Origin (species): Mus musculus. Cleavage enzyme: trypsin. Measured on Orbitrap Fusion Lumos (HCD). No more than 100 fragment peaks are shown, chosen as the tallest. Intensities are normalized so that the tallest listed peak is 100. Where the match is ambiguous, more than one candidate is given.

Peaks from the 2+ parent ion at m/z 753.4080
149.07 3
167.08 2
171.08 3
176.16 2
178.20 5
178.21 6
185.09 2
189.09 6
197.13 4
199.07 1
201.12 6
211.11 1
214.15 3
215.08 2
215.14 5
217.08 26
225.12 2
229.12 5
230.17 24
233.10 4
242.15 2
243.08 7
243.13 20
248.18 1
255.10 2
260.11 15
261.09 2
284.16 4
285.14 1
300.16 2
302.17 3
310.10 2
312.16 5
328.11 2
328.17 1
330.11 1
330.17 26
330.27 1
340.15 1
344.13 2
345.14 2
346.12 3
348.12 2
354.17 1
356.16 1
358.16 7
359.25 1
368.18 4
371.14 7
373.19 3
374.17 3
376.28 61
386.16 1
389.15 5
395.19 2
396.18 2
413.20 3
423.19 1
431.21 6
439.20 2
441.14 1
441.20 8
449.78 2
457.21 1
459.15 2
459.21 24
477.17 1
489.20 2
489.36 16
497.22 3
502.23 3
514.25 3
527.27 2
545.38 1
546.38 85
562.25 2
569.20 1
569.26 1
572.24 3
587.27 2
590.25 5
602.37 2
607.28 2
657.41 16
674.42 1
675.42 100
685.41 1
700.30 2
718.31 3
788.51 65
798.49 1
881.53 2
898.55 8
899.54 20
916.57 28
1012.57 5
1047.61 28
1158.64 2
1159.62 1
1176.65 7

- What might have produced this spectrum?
  TDLEMQIEGLK[TMT6plex] [very strong]

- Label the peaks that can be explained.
  376.28  y1 +K[TMT6plex]
489.36  y2 +L
546.38  y3 +G
675.42  y4 +E
788.51  y5 +I
916.57  y6 +Q
1047.61  y7 +M
1176.65  y8 +E
217.08  b2 +TD
330.17  b3 +L
459.21  b4 +E
590.25  b5 +M
718.31  b6 +Q
359.25  y1-NH3
657.41  y4-H2O
898.55  y6-H2O
899.54  y6-NH3
449.78  y6-H2O 2+
1158.64  y8-H2O
1159.62  y8-NH3
199.07  b2-H2O
312.16  b3-H2O
441.20  b4-H2O
572.24  b5-H2O
700.30  b6-H2O
189.09  a2
302.17  a3
431.21  a4
562.25  a5
201.12  int. DL-CO
214.15  int. QI-CO
215.14  int. LE-CO
225.12  int. LE-H2O
229.12  int. DL
233.10  int. EM-CO
242.15  int. QI
243.08  int. EM-H2O
243.13  int. LE
260.11  int. MQ
261.09  int. EM
300.16  int. IEG
340.15  int. DLE-H2O
356.16  int. LEM-H2O
358.16  int. DLE
371.14  int. EMQ-H2O
373.19  int. MQI
374.17  int. LEM
389.15  int. EMQ
489.20  int. DLEM
502.23  int. LEMQ
230.17  cleaved tag